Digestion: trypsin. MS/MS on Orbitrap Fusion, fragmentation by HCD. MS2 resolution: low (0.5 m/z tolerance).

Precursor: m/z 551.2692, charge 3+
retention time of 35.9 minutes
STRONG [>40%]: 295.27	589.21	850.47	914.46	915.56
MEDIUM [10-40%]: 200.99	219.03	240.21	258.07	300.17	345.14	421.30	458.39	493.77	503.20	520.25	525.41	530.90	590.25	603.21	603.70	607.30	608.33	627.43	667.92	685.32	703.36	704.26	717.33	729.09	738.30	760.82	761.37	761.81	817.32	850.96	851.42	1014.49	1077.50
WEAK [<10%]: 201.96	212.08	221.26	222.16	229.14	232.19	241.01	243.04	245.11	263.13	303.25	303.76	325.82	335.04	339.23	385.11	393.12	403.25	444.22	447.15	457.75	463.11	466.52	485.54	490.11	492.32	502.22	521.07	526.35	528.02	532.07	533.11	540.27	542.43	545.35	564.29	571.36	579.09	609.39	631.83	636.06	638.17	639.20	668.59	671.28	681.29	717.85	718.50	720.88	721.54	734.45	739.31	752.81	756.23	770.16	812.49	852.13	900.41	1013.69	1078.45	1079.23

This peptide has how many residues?
A total of 14 residues.

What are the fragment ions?
y2	232.19
y3	345.14
y4	492.32
y5	589.21
y5(2+)	295.27
y6	703.36
y7	817.32
y8	914.46
y8(2+)	457.75
y9	1077.50
y10(2+)	603.21
y11(2+)	667.92
y12(2+)	717.33
y13(2+)	760.82
b2	219.03
b4	447.15
b6	738.30
y6-H2O	685.32
b2-H2O	200.99
y5 iso1	590.25
y6 iso1	704.26
y8 iso1	915.56
y9 iso1	1078.45

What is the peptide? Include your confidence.
- MSVEKYPNNPM[Oxidation]LGR (99%)

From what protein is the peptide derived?
Long chain acyl-CoA synthetase 4 (LACS4, Q9T0A0), residues 53 to 66; the same sequence is also encoded elsewhere (other genes: 3).

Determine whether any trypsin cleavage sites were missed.
Missed sites: 1, after K5.

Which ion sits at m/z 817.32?
It is y7 at m/z 817.32: the last 7 residues (NNPMLGR), charge 1+.

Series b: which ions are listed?
b2, b4 and b6.